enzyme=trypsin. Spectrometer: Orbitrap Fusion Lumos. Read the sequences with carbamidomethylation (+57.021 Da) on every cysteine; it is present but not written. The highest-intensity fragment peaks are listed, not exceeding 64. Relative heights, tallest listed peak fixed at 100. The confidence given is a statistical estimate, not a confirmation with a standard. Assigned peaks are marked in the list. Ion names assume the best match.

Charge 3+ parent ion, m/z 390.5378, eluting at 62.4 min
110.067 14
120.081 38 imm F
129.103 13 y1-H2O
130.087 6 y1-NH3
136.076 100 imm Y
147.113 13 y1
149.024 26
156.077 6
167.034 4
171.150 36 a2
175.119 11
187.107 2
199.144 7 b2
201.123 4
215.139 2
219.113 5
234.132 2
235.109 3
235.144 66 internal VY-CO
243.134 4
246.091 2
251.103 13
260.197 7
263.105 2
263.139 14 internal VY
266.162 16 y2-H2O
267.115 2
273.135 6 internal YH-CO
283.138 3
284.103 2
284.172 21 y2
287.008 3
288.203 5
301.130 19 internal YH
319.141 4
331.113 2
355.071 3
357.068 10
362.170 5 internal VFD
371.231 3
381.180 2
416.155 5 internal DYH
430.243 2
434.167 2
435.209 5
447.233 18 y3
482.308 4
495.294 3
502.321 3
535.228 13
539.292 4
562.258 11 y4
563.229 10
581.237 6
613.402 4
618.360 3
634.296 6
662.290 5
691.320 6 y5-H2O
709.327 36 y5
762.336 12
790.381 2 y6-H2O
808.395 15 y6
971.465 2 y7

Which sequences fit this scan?
VVYVFDYHK, firm